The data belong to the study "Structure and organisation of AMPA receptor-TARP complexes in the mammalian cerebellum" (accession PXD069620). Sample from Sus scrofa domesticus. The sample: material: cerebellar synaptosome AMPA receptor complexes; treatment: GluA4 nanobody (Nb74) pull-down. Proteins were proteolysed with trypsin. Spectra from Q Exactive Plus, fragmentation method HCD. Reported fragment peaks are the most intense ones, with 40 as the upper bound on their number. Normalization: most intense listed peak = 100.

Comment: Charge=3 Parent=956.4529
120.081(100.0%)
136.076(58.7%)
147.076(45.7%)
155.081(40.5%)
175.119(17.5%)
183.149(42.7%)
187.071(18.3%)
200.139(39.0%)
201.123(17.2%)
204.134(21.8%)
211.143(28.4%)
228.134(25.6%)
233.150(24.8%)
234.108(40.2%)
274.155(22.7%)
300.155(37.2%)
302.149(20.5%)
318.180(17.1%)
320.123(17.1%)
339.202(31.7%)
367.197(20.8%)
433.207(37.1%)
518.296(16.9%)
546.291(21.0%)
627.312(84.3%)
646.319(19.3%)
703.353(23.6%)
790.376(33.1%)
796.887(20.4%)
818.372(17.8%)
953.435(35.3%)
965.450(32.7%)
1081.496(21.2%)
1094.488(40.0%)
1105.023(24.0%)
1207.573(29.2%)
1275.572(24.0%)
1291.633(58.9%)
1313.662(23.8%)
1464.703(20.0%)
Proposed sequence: VGTMEYFGLGGYPGFPLQYYPYYGK
Probability correct: 0.90
Lower-ranked matches: none
Error: +0.6 ppm | Explained intensity: 59% | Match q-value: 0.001 | Precursor neutral mass: 2866.337 Da | Order not shown by the fragments: V1-Y12, P13-F15, P16-L17, P21-Y22, G24-K25
Peaks accounted for: {"120.081": "immonium F", "627.312": "y(5)+", "1291.633": "y(10)+", "136.076": "immonium Y", "183.149": "int PL-CO", "155.081": "int PG", "1094.488": "b(11)-H2O+", "953.435": "y(7)+", "790.376": "y(6)+", "339.202": "int PLQ", "211.143": "int PL", "228.134": "int GLG", "1275.572": "b(12)+", "204.134": "y(2)+", "1081.496": "y(8)+", "367.197": "y(3)+", "302.149": "int PGF", "796.887": "y(13)++", "646.319": "y(10)++", "318.180": "int FGL"}